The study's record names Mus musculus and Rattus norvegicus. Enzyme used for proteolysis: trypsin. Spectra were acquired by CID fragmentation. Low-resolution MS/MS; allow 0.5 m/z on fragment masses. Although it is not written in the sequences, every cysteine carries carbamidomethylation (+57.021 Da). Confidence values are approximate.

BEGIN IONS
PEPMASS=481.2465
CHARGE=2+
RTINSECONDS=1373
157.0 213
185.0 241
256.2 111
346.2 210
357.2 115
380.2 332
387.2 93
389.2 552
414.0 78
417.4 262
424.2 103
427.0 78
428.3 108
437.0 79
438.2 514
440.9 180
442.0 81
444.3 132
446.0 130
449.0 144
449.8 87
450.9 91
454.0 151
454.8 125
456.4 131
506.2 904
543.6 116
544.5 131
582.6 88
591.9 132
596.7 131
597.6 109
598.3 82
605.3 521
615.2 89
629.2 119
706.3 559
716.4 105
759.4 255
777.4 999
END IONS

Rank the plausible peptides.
{"AIATVCGNR": "secure, 99%"}

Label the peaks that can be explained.
a2+ or y1-H2O+ (157.0), b2+ (185.0), b3+ (256.2), y3+ (346.2), b4+ (357.2), y7-H2O++ (380.2), y7++ (389.2), a5+ (428.3), y8-H2O++ (437.0), b5-H2O+ (438.2), y8++ (446.0), y4+ (506.2), b6-H2O+ (598.3), y5+ (605.3), y6+ (706.3), y7-H2O+ or a8+ (759.4), y7+ (777.4)

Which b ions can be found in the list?
b2, b3 and b4.

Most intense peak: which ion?
Assignment for m/z 777.4: y7+, i.e. the last 7 residues (ATVCGNR), charge 1+.

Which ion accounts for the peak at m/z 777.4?
The peak at m/z 777.4 is y7+: the last 7 residues (ATVCGNR), charge 1+.